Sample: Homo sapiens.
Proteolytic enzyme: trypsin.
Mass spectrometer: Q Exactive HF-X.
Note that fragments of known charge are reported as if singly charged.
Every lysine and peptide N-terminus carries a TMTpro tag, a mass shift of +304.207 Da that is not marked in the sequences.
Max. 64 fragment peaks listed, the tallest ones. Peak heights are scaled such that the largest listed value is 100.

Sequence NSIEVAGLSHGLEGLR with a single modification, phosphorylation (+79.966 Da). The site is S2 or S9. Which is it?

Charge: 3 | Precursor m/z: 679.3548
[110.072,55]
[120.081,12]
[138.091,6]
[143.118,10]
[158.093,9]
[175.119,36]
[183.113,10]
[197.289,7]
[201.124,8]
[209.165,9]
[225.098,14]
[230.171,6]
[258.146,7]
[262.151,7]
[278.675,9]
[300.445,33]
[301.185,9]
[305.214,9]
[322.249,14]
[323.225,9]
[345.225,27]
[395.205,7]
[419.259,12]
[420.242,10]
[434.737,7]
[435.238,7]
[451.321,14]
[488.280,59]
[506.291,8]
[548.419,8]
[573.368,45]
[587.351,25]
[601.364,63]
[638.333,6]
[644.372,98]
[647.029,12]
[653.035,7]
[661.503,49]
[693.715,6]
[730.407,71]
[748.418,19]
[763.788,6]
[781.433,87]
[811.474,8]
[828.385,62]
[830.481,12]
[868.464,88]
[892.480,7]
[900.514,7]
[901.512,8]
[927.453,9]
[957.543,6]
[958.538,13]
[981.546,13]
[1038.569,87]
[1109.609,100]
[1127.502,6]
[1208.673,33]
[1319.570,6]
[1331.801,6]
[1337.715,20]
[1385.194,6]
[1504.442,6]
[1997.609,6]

y8 at 868.464, y10 at 1038.569 and y11 at 1109.609 will fit S2 but will not fit S9. So it is S2: NS(+79.97)IEVAGLSHGLEGLR.

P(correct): 0.99
Annotated peaks: 175.119 = y1 | 345.225 = y3 | 587.351 = y5 | 644.372 = y6 | 781.433 = y7 | 868.464 = y8 | 434.737 = y8 2+ | 981.546 = y9 | 1038.569 = y10 | 1109.609 = y11 | 1208.673 = y12 | 1337.715 = y13 | 419.259 = b1 | 828.385 = b4 | 927.453 = b5 | 158.093 = y1-NH3 | 488.280 = b2-H3PO4 | 601.364 = b3-H3PO4 | 730.407 = b4-H3PO4 | 900.514 = b6-H3PO4 | 957.543 = b7-H3PO4 | 183.113 = LS-H2O internal | 201.124 = LS internal | 225.098 = SH internal | 258.146 = GLS internal | 395.205 = GLSH internal | 110.072 = immonium H | 305.214 = cleaved tag | 435.238 = y8 2+ isotope